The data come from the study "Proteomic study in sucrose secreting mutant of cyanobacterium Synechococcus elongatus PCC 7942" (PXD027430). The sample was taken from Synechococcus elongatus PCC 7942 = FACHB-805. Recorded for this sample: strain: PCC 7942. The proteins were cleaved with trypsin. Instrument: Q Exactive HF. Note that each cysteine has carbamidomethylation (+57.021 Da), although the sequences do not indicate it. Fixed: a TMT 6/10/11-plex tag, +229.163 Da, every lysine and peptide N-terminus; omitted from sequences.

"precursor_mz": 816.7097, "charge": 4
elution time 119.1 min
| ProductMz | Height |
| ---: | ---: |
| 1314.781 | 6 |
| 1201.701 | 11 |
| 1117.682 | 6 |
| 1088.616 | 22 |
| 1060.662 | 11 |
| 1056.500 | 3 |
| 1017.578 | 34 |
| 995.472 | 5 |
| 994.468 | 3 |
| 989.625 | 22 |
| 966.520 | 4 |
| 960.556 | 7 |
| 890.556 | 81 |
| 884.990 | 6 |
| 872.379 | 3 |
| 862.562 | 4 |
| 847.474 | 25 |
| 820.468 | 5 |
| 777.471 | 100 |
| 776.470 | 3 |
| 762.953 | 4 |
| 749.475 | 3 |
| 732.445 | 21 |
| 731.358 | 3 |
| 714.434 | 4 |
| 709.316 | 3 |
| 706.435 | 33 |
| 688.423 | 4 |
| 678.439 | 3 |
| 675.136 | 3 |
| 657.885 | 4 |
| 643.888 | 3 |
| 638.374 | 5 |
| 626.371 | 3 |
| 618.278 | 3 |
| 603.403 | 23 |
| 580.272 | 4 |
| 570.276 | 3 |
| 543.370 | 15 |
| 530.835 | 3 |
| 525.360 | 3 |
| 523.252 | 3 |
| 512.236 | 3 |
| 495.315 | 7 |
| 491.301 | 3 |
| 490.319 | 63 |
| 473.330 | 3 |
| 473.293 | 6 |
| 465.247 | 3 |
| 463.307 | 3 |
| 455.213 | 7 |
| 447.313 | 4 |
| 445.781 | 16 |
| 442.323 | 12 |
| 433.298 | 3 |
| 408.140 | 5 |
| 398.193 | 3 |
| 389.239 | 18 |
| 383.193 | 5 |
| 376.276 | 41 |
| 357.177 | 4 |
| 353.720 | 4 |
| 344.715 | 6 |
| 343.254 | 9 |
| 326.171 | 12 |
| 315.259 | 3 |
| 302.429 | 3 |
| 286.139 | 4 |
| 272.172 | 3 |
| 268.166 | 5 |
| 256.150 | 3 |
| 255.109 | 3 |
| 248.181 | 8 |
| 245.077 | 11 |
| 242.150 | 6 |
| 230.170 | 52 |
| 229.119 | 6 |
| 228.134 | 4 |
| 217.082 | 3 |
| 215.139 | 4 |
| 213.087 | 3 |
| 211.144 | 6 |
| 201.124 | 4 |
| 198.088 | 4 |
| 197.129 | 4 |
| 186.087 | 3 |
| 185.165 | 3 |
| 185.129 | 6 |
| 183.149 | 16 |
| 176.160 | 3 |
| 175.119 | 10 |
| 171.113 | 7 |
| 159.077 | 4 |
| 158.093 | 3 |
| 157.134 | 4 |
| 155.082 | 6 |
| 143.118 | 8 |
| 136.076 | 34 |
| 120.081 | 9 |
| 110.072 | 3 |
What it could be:
- IVTYALVAGGTGPIDEYLLAGLDEINK: 0.99
Molecular formula: C144[13C]8H245N31[15N]2O45
Theoretical neutral mass: 3262.8106 Da
Matched intensity: 79%
Backbone bonds with an ion: 19 of 26
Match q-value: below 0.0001
Measured neutral mass: 3262.810 Da
Order not fixed by the main ion series: G10-Y17
Peak assignments: 376.276 -> y1; 490.319 -> y2; 603.403 -> y3; 732.445 -> y4; 847.474 -> y5; 960.556 -> y6; 1017.578 -> y7; 1088.616 -> y8; 1201.701 -> y9; 1314.781 -> y10; 343.254 -> b1; 442.323 -> b2; 543.370 -> b3; 706.435 -> b4; 777.471 -> b5; 890.556 -> b6; 989.625 -> b7; 1060.662 -> b8; 1117.682 -> b9; 473.293 -> y2-NH3; 714.434 -> y4-H2O; 525.360 -> b3-H2O; 688.423 -> b4-H2O; 315.259 -> a1; 678.439 -> a4; 749.475 -> a5; 862.562 -> a6; 143.118 -> VA-CO internal; 155.082 -> GP internal; 157.134 -> AL-CO internal; 159.077 -> GT internal; 171.113 -> VA internal; 183.149 -> PI-CO internal; 185.129 -> AL internal; 186.087 -> AGG internal; 201.124 -> VT internal; 211.144 -> PI internal; 217.082 -> DE-CO internal; 228.134 -> IN internal; 229.119 -> ID internal; 242.150 -> LAG internal; 245.077 -> DE internal; 268.166 -> GPI internal; 286.139 -> GLD internal; 326.171 -> PID internal; 357.177 -> EIN internal; 383.193 -> GPID internal; 408.140 -> DEY internal; 455.213 -> PIDE internal; 618.278 -> PIDEY internal; 731.358 -> PIDEYL internal; 136.076 -> immonium Y; 230.170 -> tag ion